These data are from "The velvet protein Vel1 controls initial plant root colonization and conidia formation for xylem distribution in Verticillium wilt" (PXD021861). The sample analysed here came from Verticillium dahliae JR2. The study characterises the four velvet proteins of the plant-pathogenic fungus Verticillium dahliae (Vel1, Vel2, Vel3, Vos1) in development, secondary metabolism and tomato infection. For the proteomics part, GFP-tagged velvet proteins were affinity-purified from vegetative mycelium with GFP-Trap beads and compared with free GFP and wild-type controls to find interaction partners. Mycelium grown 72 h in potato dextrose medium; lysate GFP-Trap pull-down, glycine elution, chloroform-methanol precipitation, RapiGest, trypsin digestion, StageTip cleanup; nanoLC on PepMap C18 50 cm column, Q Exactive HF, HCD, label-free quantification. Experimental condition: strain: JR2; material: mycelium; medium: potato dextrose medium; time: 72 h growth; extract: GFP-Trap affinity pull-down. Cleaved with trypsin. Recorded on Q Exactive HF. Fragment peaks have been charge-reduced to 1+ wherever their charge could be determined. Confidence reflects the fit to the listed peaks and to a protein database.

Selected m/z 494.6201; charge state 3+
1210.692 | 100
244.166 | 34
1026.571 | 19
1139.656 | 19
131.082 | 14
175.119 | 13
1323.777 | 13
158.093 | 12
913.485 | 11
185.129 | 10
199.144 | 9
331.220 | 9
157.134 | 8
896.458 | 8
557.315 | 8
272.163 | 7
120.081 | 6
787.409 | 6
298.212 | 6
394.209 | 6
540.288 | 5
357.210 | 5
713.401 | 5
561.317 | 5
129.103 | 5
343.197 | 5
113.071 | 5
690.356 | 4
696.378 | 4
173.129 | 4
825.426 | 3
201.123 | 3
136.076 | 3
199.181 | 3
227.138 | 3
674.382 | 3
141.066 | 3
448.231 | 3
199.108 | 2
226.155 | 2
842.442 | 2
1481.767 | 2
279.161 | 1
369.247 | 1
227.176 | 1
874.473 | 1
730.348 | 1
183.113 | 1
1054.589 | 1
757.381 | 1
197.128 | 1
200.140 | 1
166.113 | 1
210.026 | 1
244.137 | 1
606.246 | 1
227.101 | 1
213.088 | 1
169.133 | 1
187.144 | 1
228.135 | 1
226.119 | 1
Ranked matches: {"[Carbamidomethyl]-TIAIIAEGVPERR": "leaning"}
Annotated peaks: y1 = 175.119 | y2 = 331.220 | y2^2 = 166.113 | y4 = 557.315 | y4^2 = 279.161 | y6 = 713.401 | y6^2 = 357.210 | y7 = 842.442 | y8 = 913.485 | y9 = 1026.571 | y10 = 1139.656 | y11 = 1210.692 | y12 = 1323.777 | b2 = 272.163 | b3 = 343.197 | y1-NH3 = 158.093 | y4-NH3 = 540.288 | y6-NH3 = 696.378 | y7-NH3 = 825.426 | y8-NH3 = 896.458 | a1 = 131.082 | a2 = 244.166 | internal-IA-CO = 157.134 | internal-VP-CO = 169.133 | internal-IA = 185.129 | internal-VP = 197.128 | internal-PE-CO = 199.108 | internal-II-CO = 199.181 | internal-PE = 227.101 | internal-II = 227.176 | internal-IAI = 298.212 | internal-AIIA = 369.247